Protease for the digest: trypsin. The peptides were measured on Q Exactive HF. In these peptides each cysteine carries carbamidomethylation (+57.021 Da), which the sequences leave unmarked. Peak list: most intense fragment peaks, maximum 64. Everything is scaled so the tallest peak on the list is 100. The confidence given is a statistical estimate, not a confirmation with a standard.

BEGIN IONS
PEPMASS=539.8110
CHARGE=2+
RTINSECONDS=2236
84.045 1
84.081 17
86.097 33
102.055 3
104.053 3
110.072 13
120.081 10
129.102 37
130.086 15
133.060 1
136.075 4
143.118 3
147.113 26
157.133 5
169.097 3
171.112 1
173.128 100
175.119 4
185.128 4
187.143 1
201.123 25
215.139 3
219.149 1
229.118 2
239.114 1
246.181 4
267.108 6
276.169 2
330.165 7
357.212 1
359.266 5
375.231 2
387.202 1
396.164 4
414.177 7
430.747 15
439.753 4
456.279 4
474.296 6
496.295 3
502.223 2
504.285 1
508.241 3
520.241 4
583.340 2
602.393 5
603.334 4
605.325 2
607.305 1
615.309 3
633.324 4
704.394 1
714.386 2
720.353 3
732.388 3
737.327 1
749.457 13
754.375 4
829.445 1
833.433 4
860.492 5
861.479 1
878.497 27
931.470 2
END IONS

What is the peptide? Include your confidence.
SIEFKDIVK
Confidence in the match: high, 99%
Other possibilities: n/a

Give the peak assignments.
imm E-H2O = 84.045; imm K-NH3 = 84.081; imm L/I = 86.097; imm E = 102.055; imm F = 120.081; y1-H2O = 129.102; y1-NH3 = 130.086; y1 = 147.113; a2 = 173.128; b2 = 201.123; int. DI = 229.118; y2 = 246.181; int. FK = 276.169; b3 = 330.165; int. KDI = 357.212; y3 = 359.266; y6²⁺ = 375.231; y7-H2O²⁺ = 430.747; y7²⁺ = 439.753; y4-H2O = 456.279; y4 = 474.296; y8²⁺ = 496.295; int. FKDI = 504.285; int. EFKD = 520.241; y5 = 602.393; b5 = 605.325; b6 = 720.353; y6 = 749.457; b7 = 833.433; y7-H2O = 860.492; y7-NH3 = 861.479; y7 = 878.497
Looks chimeric with: HEFPPEKFVETMK (3+), giving b2 = 267.108; b3 = 414.177; y4 = 508.241; b6 = 737.327; y6 = 754.375